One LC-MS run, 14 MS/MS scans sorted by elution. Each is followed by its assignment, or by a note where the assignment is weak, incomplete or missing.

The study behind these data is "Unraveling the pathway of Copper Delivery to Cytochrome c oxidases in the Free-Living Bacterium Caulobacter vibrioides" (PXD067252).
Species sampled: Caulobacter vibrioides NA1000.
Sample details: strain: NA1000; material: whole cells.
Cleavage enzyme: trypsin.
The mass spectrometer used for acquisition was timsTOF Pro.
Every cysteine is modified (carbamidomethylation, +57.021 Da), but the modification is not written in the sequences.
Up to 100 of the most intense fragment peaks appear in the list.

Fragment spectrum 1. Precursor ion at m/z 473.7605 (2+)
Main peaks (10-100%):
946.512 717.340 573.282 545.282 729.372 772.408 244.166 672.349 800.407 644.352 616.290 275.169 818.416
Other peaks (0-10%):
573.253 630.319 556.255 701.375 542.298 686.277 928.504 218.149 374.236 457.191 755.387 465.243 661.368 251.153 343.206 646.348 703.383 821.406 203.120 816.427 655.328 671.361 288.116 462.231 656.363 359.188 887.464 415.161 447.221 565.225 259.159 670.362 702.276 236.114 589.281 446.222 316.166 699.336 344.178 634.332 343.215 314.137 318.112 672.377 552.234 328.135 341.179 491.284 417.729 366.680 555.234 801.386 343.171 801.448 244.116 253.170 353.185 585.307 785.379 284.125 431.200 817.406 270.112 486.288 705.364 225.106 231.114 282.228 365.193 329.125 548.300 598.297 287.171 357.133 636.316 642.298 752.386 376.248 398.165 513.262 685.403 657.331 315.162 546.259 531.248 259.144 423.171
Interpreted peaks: 218.149 (y(2)), 275.169 (y(3)), 374.236 (y(4)), 661.368 (y(7)), 343.171 (b(3)), 573.282 (b(5)), 672.349 (b(6)), 729.372 (b(7)), 365.193 (b(7)^2), 800.407 (b(8)), 644.352 (y(7)-NH3), 772.408 (y(8)-H2O), 457.191 (b(4)-NH3), 556.255 (b(5)-NH3), 655.328 (b(6)-NH3), 545.282 (a(5)), 701.375 (a(7)), 465.243 (p-NH3^2), 946.512 (p), 318.112 (int. EGM)
Best match: REGMVVGAK, 99%
PTMs: none
Theoretical neutral mass: 945.5066 Da
Precursor error: -0.1 ppm
Matched intensity: 54%
Backbone bonds with an ion: 6 of 8
Precursor neutral mass: 945.506 Da
Peptide ends: one end was not made by the enzyme

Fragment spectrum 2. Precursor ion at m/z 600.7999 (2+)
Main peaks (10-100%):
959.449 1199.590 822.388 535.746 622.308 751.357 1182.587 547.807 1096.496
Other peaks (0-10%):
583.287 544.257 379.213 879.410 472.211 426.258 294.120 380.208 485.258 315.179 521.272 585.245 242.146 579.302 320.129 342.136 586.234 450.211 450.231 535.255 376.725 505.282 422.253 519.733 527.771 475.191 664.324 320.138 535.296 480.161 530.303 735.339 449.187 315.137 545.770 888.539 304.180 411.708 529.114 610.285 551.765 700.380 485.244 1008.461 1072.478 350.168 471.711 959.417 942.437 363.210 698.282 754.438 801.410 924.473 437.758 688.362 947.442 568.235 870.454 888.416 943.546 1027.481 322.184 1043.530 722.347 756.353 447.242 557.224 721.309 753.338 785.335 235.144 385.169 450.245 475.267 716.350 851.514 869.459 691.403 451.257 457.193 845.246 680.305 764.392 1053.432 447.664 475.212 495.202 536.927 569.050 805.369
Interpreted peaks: 322.184 (y(2)), 485.244 (y(3)), 622.308 (y(4)), 751.357 (y(5)), 822.388 (y(6)), 959.449 (y(7)), 544.257 (y(8)^2), 242.146 (b(2)), 379.213 (b(3)), 450.245 (b(4)), 716.350 (b(6)), 879.410 (b(7)), 805.369 (y(6)-NH3), 942.437 (y(7)-NH3), 471.711 (y(7)-NH3^2), 535.255 (y(8)-H2O^2), 535.746 (y(8)-NH3^2), 350.168 (b(6)-NH3^2), 1008.461 (b(8)-H2O), 422.253 (a(4))
Best match: LQHAEHYFR, 99%
PTMs: none
Theoretical neutral mass: 1199.5836 Da
Precursor error: +1.4 ppm
Matched intensity: 39%
Backbone bonds with an ion: 7 of 8
Precursor neutral mass: 1199.585 Da
Peptide ends: one end was not made by the enzyme

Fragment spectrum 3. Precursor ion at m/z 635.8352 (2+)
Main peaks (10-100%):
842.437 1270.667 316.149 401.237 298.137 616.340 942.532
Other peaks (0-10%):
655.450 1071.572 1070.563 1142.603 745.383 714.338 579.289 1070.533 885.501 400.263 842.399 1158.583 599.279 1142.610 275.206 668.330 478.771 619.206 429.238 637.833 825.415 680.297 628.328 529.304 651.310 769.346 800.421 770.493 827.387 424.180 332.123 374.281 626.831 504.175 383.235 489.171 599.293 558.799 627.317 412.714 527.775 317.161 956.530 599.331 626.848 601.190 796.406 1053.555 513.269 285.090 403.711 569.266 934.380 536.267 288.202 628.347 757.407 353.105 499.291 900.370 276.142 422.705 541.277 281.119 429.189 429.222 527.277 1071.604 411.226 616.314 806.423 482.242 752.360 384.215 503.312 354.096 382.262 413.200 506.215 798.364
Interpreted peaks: 400.263 (y(3)), 529.304 (y(4)), 616.340 (y(5)), 745.383 (y(6)), 842.437 (y(7)), 1070.533 (y(9)), 579.289 (y(10)^2), 316.149 (b(3)), 429.238 (b(4)), 383.235 (y(3)-NH3), 825.415 (y(7)-NH3), 412.714 (y(7)-H2O^2), 298.137 (b(3)-H2O), 411.226 (b(4)-H2O), 401.237 (a(4)), 626.831 (p-H2O^2), 627.317 (p-NH3^2), 413.200 (int. SDIP), 599.279 (int. PESER)
Best match: LSDIPESERPK, 99%
PTMs: none
Theoretical neutral mass: 1269.6565 Da
Precursor error: -0.5 ppm
Matched intensity: 53%
Backbone bonds with an ion: 8 of 10
Precursor neutral mass: 1269.656 Da
Peptide ends: one end was not made by the enzyme

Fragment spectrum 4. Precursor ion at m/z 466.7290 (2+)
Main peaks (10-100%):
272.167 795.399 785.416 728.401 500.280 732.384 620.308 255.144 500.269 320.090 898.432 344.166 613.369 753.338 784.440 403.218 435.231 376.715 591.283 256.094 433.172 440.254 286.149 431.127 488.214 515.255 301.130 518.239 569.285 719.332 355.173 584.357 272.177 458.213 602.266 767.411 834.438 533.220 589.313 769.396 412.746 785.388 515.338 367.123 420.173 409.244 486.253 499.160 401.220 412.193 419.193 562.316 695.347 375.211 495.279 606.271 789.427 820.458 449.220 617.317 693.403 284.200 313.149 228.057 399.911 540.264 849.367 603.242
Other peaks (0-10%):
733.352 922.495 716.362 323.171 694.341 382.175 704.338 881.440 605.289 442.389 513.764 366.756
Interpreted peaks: 272.167 (y(2)), 401.220 (y(3)), 500.280 (y(4)), 613.369 (y(5)), 728.401 (y(6)), 785.416 (y(7)), 320.090 (b(3)), 433.172 (b(4)), 255.144 (y(2)-NH3), 767.411 (y(7)-H2O), 256.094 (b(3)-CH4SO), 694.341 (b(7)-CH4SO), 458.213 (p-NH3^2)
Best match: M[Oxidation]GDLVEPR, 99%
PTMs: oxidation on M1
Theoretical neutral mass: 931.4433 Da
Precursor error: +0.1 ppm
Matched intensity: 29%
Backbone bonds with an ion: 6 of 7
Precursor neutral mass: 931.443 Da
Peptide ends: one end was not made by the enzyme

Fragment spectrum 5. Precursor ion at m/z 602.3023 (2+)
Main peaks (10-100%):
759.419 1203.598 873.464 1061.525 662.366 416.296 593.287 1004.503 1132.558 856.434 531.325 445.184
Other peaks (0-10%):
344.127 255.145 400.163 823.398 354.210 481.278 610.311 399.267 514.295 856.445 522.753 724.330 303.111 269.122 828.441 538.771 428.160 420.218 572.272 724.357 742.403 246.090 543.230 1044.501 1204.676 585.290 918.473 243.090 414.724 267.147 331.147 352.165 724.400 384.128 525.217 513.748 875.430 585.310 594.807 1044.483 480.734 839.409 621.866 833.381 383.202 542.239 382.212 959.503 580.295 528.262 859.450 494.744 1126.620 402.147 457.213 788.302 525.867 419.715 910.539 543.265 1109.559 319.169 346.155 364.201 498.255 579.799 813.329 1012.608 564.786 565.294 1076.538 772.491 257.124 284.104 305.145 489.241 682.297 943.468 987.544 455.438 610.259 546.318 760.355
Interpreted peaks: 416.296 (y(3)), 531.325 (y(4)), 662.366 (y(5)), 759.419 (y(6)), 873.464 (y(7)), 1004.503 (y(8)), 1061.525 (y(9)), 1132.558 (y(10)), 331.147 (b(4)), 445.184 (b(5)), 542.239 (b(6)), 788.302 (b(8)), 399.267 (y(3)-NH3), 514.295 (y(4)-NH3), 856.434 (y(7)-NH3), 1044.501 (y(9)-NH3), 522.753 (y(9)-NH3^2), 428.160 (b(5)-NH3), 525.217 (b(6)-NH3), 1203.598 (p), 246.090 (int. MN), 303.111 (int. GMN), 344.127 (int. PMD), 400.163 (int. GMNP), 457.213 (int. PMDL), 585.310 (int. PMDLK)
Best match: AAGMNPMDLKR, 99%
PTMs: none
Theoretical neutral mass: 1202.5900 Da
Precursor error: +0.0 ppm
Matched intensity: 73%
Backbone bonds with an ion: 8 of 10
Precursor neutral mass: 1202.590 Da
Peptide ends: one end was not made by the enzyme

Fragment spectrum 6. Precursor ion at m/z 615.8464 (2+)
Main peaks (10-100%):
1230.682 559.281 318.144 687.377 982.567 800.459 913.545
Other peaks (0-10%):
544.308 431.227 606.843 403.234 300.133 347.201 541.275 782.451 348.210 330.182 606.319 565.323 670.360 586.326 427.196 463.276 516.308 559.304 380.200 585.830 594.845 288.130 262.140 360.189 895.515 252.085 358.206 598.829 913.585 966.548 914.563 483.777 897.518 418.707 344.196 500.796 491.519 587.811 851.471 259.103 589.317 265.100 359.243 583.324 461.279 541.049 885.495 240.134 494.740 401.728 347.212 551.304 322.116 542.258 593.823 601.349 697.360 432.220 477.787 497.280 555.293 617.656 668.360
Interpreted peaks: 347.201 (y(3)), 559.281 (y(5)), 687.377 (y(6)), 344.196 (y(6)^2), 800.459 (y(7)), 913.545 (y(8)), 982.567 (y(9)), 565.323 (y(10)^2), 318.144 (b(3)), 431.227 (b(4)), 544.308 (b(5)), 541.275 (y(5)-H2O), 542.258 (y(5)-NH3), 670.360 (y(6)-NH3), 782.451 (y(7)-H2O), 300.133 (b(3)-H2O), 403.234 (a(4)), 606.843 (p-H2O^2), 1230.682 (p), 330.182 (int. FS[Dehydrated]I)
Best match: TFS[Dehydrated]IIKPDATR, 85% or other, 15%
PTMs: dehydration on S3
Theoretical neutral mass: 1229.6768 Da
Precursor error: +1.2 ppm
Matched intensity: 80%
Backbone bonds with an ion: 7 of 10
Precursor neutral mass: 1229.678 Da

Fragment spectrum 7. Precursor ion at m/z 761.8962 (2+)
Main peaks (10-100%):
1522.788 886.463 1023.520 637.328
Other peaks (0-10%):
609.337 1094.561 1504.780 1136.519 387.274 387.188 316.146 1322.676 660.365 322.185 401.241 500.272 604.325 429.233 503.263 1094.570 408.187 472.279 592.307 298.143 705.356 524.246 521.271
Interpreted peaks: 387.274 (y(3)), 660.365 (y(6)), 886.463 (y(8)), 1023.520 (y(9)), 1094.561 (y(10)), 604.325 (y(11)^2), 1322.676 (y(12)), 705.356 (y(13)^2), 316.146 (b(3)), 429.233 (b(4)), 500.272 (b(5)), 637.328 (b(6)), 1136.519 (b(11)), 503.263 (y(9)-H2O^2), 298.143 (b(3)-H2O), 401.241 (a(4)), 472.279 (a(5)), 609.337 (a(6)), 1522.788 (p), 322.185 (int. LAH), 387.188 (int. SDLA)
Best match: LSDLAHPEASDLVR, 99%
PTMs: none
Theoretical neutral mass: 1521.7787 Da
Precursor error: -0.6 ppm
Matched intensity: 95%
Backbone bonds with an ion: 8 of 13
Precursor neutral mass: 1521.778 Da
Peptide ends: one end was not made by the enzyme

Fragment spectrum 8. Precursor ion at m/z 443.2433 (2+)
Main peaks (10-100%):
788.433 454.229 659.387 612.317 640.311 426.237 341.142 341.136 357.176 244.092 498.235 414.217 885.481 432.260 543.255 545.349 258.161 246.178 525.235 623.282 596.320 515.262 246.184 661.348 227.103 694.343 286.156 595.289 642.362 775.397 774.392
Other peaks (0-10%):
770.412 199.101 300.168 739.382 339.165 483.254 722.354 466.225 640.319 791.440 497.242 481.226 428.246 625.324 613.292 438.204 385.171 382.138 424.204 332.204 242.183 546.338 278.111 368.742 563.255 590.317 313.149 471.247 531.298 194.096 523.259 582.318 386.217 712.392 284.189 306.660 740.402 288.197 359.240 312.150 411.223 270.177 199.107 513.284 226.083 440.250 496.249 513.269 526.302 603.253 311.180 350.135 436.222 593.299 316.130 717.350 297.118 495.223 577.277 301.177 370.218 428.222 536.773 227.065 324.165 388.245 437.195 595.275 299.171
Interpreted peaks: 246.184 (y(2)), 432.260 (y(3)), 545.349 (y(4)), 659.387 (y(5)), 788.433 (y(6)), 227.103 (b(2)), 341.142 (b(3)), 454.229 (b(4)), 640.311 (b(5)), 739.382 (b(6)), 642.362 (y(5)-NH3), 770.412 (y(6)-H2O), 436.222 (b(4)-H2O), 437.195 (b(4)-NH3), 623.282 (b(5)-NH3), 722.354 (b(6)-NH3), 199.107 (a(2)), 313.149 (a(3)), 426.237 (a(4)), 612.317 (a(5)), 885.481 (p), 339.165 (int. ENL-H2O), 357.176 (int. ENL), 414.217 (int. NLW), 513.284 (int. NLWV), 543.255 (int. ENLW)
Best match: PENLWVK, 99%
PTMs: none
Theoretical neutral mass: 884.4756 Da
Precursor error: -4.0 ppm
Matched intensity: 56%
Backbone bonds with an ion: 6 of 6
Precursor neutral mass: 884.472 Da
Peptide ends: one end was not made by the enzyme

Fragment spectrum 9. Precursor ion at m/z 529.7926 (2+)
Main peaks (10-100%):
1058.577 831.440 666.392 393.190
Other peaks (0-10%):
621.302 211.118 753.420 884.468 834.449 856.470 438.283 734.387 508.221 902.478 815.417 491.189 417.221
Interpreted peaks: 393.190 (y(3)), 508.221 (y(4)), 621.302 (y(5)), 734.387 (y(6)), 831.440 (y(7)), 438.283 (b(4)), 666.392 (b(6)), 753.420 (b(7)), 884.468 (b(8)), 491.189 (y(4)-NH3), 211.118 (b(2)-NH3), 856.470 (a(8)), 1058.577 (p)
Best match: ARPIIDSMR, 99%
PTMs: none
Theoretical neutral mass: 1057.5702 Da
Precursor error: +0.4 ppm
Matched intensity: 96%
Backbone bonds with an ion: 7 of 8
Precursor neutral mass: 1057.571 Da
Peptide ends: one end was not made by the enzyme

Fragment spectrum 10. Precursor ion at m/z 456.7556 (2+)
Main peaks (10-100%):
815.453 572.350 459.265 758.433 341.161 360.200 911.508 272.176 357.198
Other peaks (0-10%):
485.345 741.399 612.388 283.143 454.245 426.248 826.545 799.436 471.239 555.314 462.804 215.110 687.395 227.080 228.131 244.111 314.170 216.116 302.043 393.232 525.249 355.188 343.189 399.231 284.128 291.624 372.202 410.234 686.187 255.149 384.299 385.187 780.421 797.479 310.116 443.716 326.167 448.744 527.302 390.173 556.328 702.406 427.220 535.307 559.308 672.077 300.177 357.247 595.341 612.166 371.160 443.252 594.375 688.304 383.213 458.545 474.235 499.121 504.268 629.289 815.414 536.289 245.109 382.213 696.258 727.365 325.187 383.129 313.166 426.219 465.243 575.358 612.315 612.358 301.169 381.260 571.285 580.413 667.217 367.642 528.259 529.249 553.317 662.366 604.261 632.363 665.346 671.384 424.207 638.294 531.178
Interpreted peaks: 360.200 (y(3)), 459.265 (y(4)), 572.350 (y(5)), 758.433 (y(6)), 815.453 (y(7)), 341.161 (b(3)), 454.245 (b(4)), 553.317 (b(5)), 741.399 (y(6)-NH3), 535.307 (b(5)-H2O), 313.166 (a(3)), 426.248 (a(4)), 527.302 (int. WIVQ)
Best match: PGWIVQGR, 98%
PTMs: none
Theoretical neutral mass: 911.4977 Da
Precursor error: -1.2 ppm
Matched intensity: 61%
Backbone bonds with an ion: 5 of 7
Precursor neutral mass: 911.497 Da
Peptide ends: one end was not made by the enzyme

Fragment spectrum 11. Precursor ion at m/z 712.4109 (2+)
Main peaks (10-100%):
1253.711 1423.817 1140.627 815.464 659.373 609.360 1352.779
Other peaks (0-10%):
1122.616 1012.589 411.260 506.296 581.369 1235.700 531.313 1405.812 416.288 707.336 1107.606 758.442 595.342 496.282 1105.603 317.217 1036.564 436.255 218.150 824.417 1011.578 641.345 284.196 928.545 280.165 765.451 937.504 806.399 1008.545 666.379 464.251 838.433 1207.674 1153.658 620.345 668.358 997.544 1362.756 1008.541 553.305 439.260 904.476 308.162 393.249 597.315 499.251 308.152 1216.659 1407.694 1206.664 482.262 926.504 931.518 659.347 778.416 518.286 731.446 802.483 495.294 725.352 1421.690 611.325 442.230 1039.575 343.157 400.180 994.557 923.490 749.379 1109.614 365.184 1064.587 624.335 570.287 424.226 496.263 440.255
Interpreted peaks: 218.150 (y(2)), 317.217 (y(3)), 416.288 (y(4)), 531.313 (y(5)), 659.373 (y(6)), 758.442 (y(7)), 815.464 (y(8)), 928.545 (y(9)), 1011.578 (y(10)), 506.296 (y(10)^2), 1140.627 (y(11)), 1253.711 (y(12)), 1352.779 (y(13)), 284.196 (b(3)), 496.282 (b(5)), 609.360 (b(6)), 666.379 (b(7)), 765.451 (b(8)), 1008.541 (b(10)), 1107.606 (b(11)), 1206.664 (b(12)), 994.557 (y(10)-NH3), 1122.616 (y(11)-H2O), 1235.700 (y(12)-H2O), 581.369 (a(6)), 1423.817 (p), 400.180 (int. GVQD), 442.230 (int. VQDV), 1207.674 (b(12) M+1)
Best match: AVLET[Dehydrated]LGVQDVVAK, 90%
PTMs: dehydration on T5
Theoretical neutral mass: 1422.8082 Da
Precursor error: -0.7 ppm
Matched intensity: 74%
Backbone bonds with an ion: 12 of 13
Precursor neutral mass: 1422.807 Da

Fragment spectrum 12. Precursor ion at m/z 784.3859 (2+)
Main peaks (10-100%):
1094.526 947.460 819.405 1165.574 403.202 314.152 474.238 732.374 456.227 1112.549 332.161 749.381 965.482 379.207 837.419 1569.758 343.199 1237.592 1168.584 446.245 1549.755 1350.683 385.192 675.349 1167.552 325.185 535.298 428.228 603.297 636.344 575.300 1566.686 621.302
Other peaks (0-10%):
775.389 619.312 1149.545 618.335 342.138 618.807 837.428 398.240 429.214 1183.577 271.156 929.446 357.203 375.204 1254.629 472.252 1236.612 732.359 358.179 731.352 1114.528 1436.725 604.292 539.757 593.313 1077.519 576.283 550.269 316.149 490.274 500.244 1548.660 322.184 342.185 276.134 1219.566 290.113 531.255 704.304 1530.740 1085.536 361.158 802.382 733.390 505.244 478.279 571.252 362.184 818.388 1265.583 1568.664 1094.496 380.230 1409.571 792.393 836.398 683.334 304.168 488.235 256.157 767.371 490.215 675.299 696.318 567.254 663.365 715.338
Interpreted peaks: 322.184 (y(2)), 379.207 (y(3)), 478.279 (y(4)), 535.298 (y(5)), 618.335 (y(6)), 732.374 (y(7)), 819.405 (y(8)), 947.460 (y(9)), 1094.526 (y(10)), 1165.574 (y(11)), 1236.612 (y(12)), 618.807 (y(12)^2), 675.349 (y(13)^2), 1436.725 (y(14)), 332.161 (b(3)), 403.202 (b(4)), 474.238 (b(5)), 621.302 (b(6)), 836.398 (b(8)), 362.184 (y(3)-NH3), 358.179 (y(7)-NH3^2), 802.382 (y(8)-NH3), 929.446 (y(9)-H2O), 1077.519 (y(10)-NH3), 1219.566 (y(12)-NH3), 314.152 (b(3)-H2O), 385.192 (b(4)-H2O), 456.227 (b(5)-H2O), 603.297 (b(6)-H2O), 731.352 (b(7)-H2O), 818.388 (b(8)-H2O), 304.168 (a(3)), 375.204 (a(4)), 446.245 (a(5)), 593.313 (a(6)), 775.389 (p-H2O^2), 276.134 (int. FQ), 342.138 (int. SNT[Dehydrated]G), 343.199 (int. SLAA), 619.312 (y(12)^2 M+1)
Best match: MSLAAFQSNT[Dehydrated]GVGFR, 80% or other, 20%
Precursor neutral mass: 1566.757 Da

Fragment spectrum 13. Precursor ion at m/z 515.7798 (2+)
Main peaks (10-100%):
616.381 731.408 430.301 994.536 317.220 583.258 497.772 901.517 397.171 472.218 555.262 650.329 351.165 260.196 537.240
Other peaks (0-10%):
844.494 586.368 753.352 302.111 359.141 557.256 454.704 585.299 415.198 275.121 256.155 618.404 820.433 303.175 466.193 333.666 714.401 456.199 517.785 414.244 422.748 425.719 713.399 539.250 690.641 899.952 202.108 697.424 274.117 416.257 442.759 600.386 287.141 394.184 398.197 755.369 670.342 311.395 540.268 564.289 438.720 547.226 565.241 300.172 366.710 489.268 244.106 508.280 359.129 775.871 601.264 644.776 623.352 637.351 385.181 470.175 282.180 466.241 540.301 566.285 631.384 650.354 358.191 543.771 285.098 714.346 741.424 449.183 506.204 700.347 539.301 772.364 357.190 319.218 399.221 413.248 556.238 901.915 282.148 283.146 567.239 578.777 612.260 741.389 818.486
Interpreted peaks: 260.196 (y(2)), 317.220 (y(3)), 430.301 (y(4)), 616.381 (y(5)), 731.408 (y(6)), 844.494 (y(7)), 422.748 (y(7)^2), 901.517 (y(8)), 601.264 (b(5)), 714.346 (b(6)), 713.399 (y(6)-H2O), 414.244 (y(7)-NH3^2), 282.148 (b(3)-H2O), 397.171 (b(4)-H2O), 583.258 (b(5)-H2O), 753.352 (b(7)-H2O), 274.117 (int. DW-CO), 300.172 (int. WL), 302.111 (int. DW), 357.190 (int. WLG), 415.198 (int. LDW), 472.218 (int. GLDW)
Best match: EGLDWLGLK, 99%
PTMs: none
Theoretical neutral mass: 1029.5495 Da
Precursor error: -4.3 ppm
Matched intensity: 52%
Backbone bonds with an ion: 7 of 8
Precursor neutral mass: 1029.545 Da
Peptide ends: one end was not made by the enzyme

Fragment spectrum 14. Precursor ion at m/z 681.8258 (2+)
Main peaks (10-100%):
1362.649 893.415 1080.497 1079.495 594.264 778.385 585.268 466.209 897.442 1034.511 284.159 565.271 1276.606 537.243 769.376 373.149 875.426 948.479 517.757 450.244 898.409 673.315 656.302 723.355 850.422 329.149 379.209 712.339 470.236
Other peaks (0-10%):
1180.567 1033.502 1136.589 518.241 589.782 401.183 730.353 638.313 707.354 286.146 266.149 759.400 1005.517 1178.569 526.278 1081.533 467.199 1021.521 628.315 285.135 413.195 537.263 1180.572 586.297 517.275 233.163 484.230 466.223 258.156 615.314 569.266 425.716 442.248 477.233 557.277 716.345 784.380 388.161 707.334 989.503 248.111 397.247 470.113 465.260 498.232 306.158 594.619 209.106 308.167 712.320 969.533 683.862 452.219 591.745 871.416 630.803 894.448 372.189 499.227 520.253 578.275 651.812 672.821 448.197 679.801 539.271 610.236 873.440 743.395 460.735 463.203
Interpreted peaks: 329.149 (y(2)), 466.209 (y(3)), 537.243 (y(4)), 594.264 (y(5)), 707.354 (y(6)), 778.385 (y(7)), 893.415 (y(8)), 1079.495 (y(9)), 1178.569 (y(10)), 589.782 (y(10)^2), 638.313 (y(11)^2), 284.159 (b(3)), 470.236 (b(4)), 585.268 (b(5)), 656.302 (b(6)), 769.376 (b(7)), 897.442 (b(9)), 1034.511 (b(10)), 517.757 (b(10)^2), 448.197 (y(3)-H2O), 266.149 (b(3)-H2O), 672.821 (p-H2O^2), 673.315 (p-NH3^2), 1362.649 (p), 285.135 (int. HF), 373.149 (int. WDA), 379.209 (int. LGAH), 401.183 (int. VWD), 413.195 (int. GAHF), 498.232 (int. PVWD)
Best match: SPVWDALGAHFY, 99%
PTMs: none
Theoretical neutral mass: 1361.6404 Da
Precursor error: -2.5 ppm
Matched intensity: 55%
Backbone bonds with an ion: 10 of 11
Precursor neutral mass: 1361.637 Da
Peptide ends: one end was not made by the enzyme